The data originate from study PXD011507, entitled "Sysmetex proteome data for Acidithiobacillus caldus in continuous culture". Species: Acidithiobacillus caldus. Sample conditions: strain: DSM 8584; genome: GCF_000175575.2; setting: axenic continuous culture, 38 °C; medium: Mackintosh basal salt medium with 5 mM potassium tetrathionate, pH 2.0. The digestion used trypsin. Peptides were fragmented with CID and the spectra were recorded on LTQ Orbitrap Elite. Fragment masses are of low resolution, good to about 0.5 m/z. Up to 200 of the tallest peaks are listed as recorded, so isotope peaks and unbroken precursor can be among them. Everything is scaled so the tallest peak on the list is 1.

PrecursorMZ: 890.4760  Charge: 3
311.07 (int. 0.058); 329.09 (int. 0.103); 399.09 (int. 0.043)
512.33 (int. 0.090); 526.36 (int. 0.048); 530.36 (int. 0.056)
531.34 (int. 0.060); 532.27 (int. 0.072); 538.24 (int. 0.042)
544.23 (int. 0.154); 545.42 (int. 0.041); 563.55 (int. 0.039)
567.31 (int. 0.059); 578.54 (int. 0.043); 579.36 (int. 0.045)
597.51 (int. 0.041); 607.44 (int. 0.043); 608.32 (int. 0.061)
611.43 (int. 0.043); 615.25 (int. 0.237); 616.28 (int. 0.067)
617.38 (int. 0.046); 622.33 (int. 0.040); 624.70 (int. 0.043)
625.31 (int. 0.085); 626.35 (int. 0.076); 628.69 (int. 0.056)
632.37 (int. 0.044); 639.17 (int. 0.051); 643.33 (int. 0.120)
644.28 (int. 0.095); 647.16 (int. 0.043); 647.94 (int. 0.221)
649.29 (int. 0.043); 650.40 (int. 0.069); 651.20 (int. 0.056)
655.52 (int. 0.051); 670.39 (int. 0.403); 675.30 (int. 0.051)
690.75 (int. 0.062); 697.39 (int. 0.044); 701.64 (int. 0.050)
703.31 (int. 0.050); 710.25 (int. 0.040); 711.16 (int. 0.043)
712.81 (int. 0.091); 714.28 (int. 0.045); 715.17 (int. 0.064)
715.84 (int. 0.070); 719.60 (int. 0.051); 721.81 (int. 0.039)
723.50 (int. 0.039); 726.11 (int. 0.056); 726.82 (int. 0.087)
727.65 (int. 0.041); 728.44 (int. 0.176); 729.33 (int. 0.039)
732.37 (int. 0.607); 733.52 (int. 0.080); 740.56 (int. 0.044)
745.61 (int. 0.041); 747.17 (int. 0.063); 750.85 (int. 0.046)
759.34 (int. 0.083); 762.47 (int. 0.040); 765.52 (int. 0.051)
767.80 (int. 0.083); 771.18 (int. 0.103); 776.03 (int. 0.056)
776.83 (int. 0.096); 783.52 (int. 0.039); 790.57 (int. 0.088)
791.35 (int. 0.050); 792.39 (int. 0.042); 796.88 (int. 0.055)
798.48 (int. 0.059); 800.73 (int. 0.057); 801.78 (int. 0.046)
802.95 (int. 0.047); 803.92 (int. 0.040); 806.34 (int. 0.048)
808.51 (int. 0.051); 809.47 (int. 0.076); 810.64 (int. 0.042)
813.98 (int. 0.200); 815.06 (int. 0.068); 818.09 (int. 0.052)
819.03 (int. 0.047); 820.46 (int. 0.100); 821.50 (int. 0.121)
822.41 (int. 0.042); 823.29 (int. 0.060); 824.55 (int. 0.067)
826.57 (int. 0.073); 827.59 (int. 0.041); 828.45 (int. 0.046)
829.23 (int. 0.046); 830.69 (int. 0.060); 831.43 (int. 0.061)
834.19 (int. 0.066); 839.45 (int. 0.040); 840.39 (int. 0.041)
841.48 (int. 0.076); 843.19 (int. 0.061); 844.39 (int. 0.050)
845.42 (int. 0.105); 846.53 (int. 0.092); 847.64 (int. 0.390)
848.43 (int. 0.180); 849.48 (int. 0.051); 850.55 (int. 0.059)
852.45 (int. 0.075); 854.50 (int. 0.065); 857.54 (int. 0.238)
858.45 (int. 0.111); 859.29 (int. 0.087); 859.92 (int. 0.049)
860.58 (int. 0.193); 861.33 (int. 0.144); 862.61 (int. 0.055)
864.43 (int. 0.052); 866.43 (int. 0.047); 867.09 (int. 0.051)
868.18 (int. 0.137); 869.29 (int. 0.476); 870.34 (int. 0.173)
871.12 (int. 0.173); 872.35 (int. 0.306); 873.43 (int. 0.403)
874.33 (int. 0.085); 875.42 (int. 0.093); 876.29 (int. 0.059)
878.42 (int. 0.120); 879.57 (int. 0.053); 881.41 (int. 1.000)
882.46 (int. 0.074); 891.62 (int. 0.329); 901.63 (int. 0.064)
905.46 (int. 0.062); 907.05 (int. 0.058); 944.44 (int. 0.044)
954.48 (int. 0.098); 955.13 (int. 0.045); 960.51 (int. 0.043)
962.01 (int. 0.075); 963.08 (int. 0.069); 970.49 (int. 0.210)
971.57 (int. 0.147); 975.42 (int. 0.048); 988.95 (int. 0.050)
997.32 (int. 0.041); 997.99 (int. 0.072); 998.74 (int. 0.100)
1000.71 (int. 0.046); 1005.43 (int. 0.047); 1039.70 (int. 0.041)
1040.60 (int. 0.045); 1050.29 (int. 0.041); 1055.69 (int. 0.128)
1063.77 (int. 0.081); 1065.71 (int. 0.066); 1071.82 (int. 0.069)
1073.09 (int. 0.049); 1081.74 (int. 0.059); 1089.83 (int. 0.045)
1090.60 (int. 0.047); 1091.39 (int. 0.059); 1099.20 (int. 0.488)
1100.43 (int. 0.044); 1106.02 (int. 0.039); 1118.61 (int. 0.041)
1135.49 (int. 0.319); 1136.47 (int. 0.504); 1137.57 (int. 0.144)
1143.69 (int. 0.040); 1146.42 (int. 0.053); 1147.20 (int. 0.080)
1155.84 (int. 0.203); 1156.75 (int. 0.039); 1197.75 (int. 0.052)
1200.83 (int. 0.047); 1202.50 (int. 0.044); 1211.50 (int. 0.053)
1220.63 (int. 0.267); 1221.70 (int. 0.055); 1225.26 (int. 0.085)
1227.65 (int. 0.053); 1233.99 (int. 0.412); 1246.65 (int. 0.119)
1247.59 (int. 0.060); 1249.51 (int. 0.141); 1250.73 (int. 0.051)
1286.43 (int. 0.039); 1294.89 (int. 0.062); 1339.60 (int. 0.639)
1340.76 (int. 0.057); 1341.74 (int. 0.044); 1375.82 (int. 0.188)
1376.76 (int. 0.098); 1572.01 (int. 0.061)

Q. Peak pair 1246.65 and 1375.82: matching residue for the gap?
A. The residue matching the gap of 129.17 is glutamate (E), residue mass 129.04.

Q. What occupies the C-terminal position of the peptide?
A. Lysine, symbol K.

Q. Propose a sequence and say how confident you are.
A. VMEISDSSLKGVEPVQLEIAPKDGK (prob. 99%)

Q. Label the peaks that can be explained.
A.
544.23	y5
545.42	y5+i
615.25	y6
616.28	y6+i
647.94	y12^2
675.30	b6
712.81	y13^2
728.44	y7
729.33	y7+i
790.57	y15^2
813.98	y23^3
857.54	y8
858.45	y8+i
954.48	y18^2
970.49	y9
1055.69	y20^2
1063.77	b20^2
1090.60	b10
1099.20	y21^2
1155.84	y22^2
1197.75	y11
1220.63	y23^2
1233.99	b23^2
1246.65	b12
1247.59	b12+i
1375.82	b13
1376.76	b13+i

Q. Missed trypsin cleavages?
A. 2 altogether: after K10 and K22.

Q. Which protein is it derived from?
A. Uncharacterized protein (BAE27_09435, A0A1E7YLQ5), residues 67 to 91.